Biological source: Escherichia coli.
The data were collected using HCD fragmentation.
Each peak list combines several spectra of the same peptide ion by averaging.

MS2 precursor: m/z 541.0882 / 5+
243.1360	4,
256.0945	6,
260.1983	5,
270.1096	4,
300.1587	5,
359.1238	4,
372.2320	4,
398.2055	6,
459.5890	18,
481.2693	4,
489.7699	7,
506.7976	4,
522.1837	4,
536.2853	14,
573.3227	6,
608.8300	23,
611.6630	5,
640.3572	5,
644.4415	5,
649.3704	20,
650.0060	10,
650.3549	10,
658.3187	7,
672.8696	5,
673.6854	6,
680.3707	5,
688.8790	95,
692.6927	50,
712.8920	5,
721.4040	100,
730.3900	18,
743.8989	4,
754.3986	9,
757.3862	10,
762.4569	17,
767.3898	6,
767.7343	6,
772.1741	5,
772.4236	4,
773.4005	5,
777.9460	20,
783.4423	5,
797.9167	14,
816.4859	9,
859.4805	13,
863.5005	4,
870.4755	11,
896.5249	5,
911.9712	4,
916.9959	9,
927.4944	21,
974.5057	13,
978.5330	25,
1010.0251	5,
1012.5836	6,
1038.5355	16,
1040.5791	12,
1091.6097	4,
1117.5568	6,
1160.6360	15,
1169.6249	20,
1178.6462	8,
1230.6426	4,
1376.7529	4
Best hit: LDAHVLITDLSM[Oxidation]PGDKYGDGITLIK (secure, 99%)
Chemical formula: C120H197N29O39S
Monoisotopic mass: 2700.4044 Da
Backbone bonds with an ion: 13 of 24
Marked peaks:
- y2, 260.1983
- PGD internal, 270.1096
- b3, 300.1587
- PGDK internal, 398.2055
- y13^3+, 459.5890
- y9-18^2+, 481.2693
- b9^2+, 489.7699
- b5, 536.2853
- y12^2+, 640.3572
- y6, 644.4415
- b6, 649.3704
- y13-17^2+, 680.3707
- y13^2+, 688.8790
- b7, 762.4569
- y8, 816.4859
- b8, 863.5005
- b9, 978.5330
- b10, 1091.6097
- b11-18, 1160.6360
- b11, 1178.6462
- y13, 1376.7529